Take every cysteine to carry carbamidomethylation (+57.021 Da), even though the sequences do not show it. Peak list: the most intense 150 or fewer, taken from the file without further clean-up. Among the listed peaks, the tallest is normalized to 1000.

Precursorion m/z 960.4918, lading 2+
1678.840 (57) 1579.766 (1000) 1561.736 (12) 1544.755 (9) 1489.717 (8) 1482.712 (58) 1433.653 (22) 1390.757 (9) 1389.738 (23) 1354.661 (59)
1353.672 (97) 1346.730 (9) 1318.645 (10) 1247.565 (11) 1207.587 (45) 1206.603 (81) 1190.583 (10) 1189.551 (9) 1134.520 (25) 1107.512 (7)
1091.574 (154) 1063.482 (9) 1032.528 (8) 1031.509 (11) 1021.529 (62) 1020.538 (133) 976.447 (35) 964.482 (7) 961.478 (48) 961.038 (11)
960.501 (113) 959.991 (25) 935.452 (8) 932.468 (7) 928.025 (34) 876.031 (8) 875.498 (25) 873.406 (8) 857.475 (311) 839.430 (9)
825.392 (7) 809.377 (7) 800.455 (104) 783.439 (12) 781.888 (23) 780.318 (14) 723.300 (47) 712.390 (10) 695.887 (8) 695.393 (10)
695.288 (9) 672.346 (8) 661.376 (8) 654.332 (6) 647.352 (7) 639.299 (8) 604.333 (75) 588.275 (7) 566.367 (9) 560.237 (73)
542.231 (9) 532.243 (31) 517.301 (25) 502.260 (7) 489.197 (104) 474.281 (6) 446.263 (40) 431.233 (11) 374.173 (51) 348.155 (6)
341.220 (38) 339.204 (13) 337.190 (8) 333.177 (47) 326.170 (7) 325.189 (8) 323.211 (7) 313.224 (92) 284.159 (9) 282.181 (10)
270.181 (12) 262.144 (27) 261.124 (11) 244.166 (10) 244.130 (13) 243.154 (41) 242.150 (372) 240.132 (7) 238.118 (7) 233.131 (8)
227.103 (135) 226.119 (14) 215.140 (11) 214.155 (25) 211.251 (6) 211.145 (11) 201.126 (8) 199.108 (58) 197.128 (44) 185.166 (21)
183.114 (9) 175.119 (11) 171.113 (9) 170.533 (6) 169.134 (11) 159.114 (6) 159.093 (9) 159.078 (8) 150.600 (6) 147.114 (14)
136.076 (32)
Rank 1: AGIVPEFDAYGPVSALADK [99%]
Mods: none; Elemental formula: C88H134N20O28; Monoisotopic mass: 1918.9676 Da; Mass error: +0.7 ppm; Explained intensity: 75%; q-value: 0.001; Source protein: Short chain dehydrogenase (SMACR_01191, A0A8S8ZXZ9); Protein positions: 89-107; Specificity: one end was not made by the enzyme; Residues the ladder does not order: A1-I3, P12-V13
Annotation: 1579.766 is y15, 242.150 is b3, 857.475 is y9, 1091.574 is y11, 227.103 is internal PE, 1020.538 is y10, 800.455 is y8, 489.197 is internal PEFD, 1353.672 is y13, 313.224 is a4, 1206.603 is y12, 604.333 is y6, 560.237 is internal PEFDA, 199.108 is internal PE-CO, 1482.712 is y14, 1678.840 is y16, 374.173 is internal PEF, 723.300 is internal PEFDAY, 333.177 is y3, 197.128 is internal VP, 243.154 is b3 13C, 446.263 is y4, 341.220 is b4, 136.076 is immonium Y, 262.144 is y2, 517.301 is y5, 214.155 is a3, 147.114 is y1, 244.130 is y2-H2O, 270.181 is internal GIV, 169.134 is internal VP-CO, 171.113 is internal GI, 284.159 is internal PVS, 159.078 is internal SA, 326.170 is internal VPE, 323.211 is b4-H2O, 502.260 is y10-NH3^2

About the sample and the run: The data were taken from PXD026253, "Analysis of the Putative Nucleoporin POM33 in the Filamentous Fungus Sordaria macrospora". The sample material stems from Sordaria macrospora. Conditions of this sample: material: mycelium; medium: biomalt maize medium (BMM), liquid; time: 3 days growth; extract: anti-TagRFP-T pulldown, in-gel tryptic digest. Protease for the digest: trypsin. Spectra from Q Exactive HF. Fragment peaks have been charge-reduced to 1+ wherever their charge could be determined.